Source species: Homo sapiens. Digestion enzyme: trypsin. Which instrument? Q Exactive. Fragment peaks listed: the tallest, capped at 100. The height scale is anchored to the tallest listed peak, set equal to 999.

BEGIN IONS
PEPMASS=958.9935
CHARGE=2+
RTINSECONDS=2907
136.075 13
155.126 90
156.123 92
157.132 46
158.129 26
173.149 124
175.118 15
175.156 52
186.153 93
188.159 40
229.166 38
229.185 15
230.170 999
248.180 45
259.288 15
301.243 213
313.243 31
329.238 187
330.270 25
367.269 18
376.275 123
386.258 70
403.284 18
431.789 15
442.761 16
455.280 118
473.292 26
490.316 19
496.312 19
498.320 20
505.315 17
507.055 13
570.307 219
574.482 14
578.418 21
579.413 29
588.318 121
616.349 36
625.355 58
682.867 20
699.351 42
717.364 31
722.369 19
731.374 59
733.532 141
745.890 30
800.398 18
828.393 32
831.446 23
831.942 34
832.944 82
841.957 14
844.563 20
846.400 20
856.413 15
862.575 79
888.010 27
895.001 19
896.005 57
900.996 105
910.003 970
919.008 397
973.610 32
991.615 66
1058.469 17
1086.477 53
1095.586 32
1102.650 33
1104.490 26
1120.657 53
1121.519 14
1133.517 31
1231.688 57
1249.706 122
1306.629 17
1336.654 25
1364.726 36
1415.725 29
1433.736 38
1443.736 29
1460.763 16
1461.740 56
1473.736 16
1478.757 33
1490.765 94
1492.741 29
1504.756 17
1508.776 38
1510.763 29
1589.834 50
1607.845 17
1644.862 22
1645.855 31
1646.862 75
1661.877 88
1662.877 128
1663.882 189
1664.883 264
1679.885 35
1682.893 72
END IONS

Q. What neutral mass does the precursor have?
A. It comes to 1915.972 Da, via (m/z − 1.00728) × 2.

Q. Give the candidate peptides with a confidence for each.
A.
  (+229.16)-VGS(+79.97)DEEEEK(+229.16)K(+229.16)	0.99

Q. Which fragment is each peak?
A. 376.28 -> y1; 733.53 -> y2; 862.58 -> y3; 991.62 -> y4; 1120.66 -> y5; 1249.71 -> y6; 625.36 -> y6 2+; 1364.73 -> y7; 682.87 -> y7 2+; 329.24 -> b1; 386.26 -> b2; 844.56 -> y3-H2O; 973.61 -> y4-H2O; 1102.65 -> y5-H2O; 1231.69 -> y6-H2O; 616.35 -> y6-H2O 2+; 1433.74 -> y8-H3PO4; 1490.77 -> y9-H3PO4; 745.89 -> y9-H3PO4 2+; 455.28 -> b3-H3PO4; 570.31 -> b4-H3PO4; 699.35 -> b5-H3PO4; 828.39 -> b6-H3PO4; 1086.48 -> b8-H3PO4; 1443.74 -> b9-H3PO4; 722.37 -> b9-H3PO4 2+; 301.24 -> a1; 910.00 -> parent-H3PO4 2+; 230.17 -> whole tag

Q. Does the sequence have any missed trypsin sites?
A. 1, on the C-terminal side of K9.